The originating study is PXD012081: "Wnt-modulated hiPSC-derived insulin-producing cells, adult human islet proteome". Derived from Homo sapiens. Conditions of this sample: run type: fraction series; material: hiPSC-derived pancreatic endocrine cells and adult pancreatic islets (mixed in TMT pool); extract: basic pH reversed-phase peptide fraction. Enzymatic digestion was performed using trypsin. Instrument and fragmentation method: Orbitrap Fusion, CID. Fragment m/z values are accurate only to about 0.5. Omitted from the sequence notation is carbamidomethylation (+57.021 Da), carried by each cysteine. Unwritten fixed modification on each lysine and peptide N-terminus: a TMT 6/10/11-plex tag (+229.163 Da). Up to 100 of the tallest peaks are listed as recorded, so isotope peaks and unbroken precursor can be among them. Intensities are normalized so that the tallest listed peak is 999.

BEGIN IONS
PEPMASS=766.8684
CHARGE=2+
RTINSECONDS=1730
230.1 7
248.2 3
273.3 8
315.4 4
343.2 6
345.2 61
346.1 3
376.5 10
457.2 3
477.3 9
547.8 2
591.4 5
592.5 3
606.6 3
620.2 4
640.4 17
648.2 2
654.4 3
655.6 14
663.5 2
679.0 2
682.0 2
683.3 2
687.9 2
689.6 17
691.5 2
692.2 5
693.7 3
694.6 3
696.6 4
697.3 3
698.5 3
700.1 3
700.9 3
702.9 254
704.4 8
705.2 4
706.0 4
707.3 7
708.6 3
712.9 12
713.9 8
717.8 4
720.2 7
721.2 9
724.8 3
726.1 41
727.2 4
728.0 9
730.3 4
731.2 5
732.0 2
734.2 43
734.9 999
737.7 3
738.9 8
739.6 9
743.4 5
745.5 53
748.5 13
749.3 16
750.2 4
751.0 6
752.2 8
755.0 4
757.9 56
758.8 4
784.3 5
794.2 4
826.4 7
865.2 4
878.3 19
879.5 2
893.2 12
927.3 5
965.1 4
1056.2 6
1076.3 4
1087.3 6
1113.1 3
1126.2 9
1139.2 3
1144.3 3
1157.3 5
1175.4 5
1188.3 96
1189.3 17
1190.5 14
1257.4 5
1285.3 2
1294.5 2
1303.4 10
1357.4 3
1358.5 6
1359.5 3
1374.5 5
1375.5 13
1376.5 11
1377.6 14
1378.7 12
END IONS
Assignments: 757.9 is precursor-H2O 2+
Possible peptides:
1. INYEESM(ox)M(ox)VR (confidence 90%)
Chemical formula: C61[13C]4H106N15[15N]O22S2; Calculated monoisotopic mass: 1531.7214 Da; Precursor mass error: +0.6 ppm; Explained intensity: 3%; Protein match: Neuroguidin (NGDN, Q8NEJ9); Protein's organism: Homo sapiens; Precursor neutral mass: 1531.722 Da